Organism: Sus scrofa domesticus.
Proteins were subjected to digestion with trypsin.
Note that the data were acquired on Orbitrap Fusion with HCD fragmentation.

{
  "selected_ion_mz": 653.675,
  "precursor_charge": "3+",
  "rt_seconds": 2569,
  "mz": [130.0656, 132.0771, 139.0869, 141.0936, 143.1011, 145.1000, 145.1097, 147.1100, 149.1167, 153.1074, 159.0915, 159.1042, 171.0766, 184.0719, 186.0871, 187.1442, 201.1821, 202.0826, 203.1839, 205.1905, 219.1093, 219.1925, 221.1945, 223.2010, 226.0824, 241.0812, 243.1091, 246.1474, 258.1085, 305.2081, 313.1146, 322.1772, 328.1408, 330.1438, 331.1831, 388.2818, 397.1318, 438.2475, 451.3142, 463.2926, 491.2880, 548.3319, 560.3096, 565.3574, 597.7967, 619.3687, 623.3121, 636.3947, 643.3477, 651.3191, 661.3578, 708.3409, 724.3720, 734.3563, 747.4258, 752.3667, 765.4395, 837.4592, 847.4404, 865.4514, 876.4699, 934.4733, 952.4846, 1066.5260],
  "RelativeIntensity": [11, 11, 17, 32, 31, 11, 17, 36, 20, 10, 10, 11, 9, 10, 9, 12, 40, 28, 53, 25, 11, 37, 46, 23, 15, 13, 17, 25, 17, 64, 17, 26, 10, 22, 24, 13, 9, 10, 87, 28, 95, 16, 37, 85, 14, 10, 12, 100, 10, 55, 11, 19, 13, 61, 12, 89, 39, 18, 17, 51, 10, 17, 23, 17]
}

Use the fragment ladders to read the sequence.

The precursor is at m/z 653.675, its charge is 3+, and its neutral mass is 1958.003 Da.

Series: y; read from: C-terminus; start: water plus a proton (19.018):
y1 451.3142: +432.2964 = K(+304.21)
y2 565.3574: +114.0432 = N
y3 636.3947: +71.0373 = A
y4 765.4395: +129.0448 = E
Going from the last y ion to the whole peptide (MH+): 1193.57 = a stretch that the mass alone does not identify

The b-ion series, read from the N-terminus, with a start of 1.007 (one proton):
b1 491.2880: +490.2807 = W with the terminal +304.21
b2 651.3191: +160.0311 = C(+57.02)
b3 752.3667: +101.0476 = T
b4 865.4514: +113.0847 = L/I
b5 952.4846: +87.0332 = S
b6 1066.5260: +114.0414 = N

b 1066.5260 plus y 765.4395 differs from the neutral mass plus two protons by 128.05 = Q

This spectrum was matched to (+304.21)-WC(+57.02)TISNQEANK(+304.21), which has a computed mass of 1958.014 Da. The ladders do not distinguish L from I.

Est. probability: 0.99
Annotated peaks: 451.3142: y1, 565.3574: y2, 636.3947: y3, 765.4395: y4, 491.2880: b1, 651.3191: b2, 752.3667: b3, 865.4514: b4, 952.4846: b5, 1066.5260: b6, 548.3319: y2-NH3, 619.3687: y3-NH3, 747.4258: y4-H2O, 876.4699: y5-NH3, 438.2475: y5-H2O++, 734.3563: b3-H2O, 847.4404: b4-H2O, 934.4733: b5-H2O, 463.2926: a1, 724.3720: a3, 837.4592: a4, 184.0719: int. SN-H2O, 186.0871: int. AN, 202.0826: int. SN, 243.1091: int. NQ, 258.1085: int. QE, 159.0915: immonium W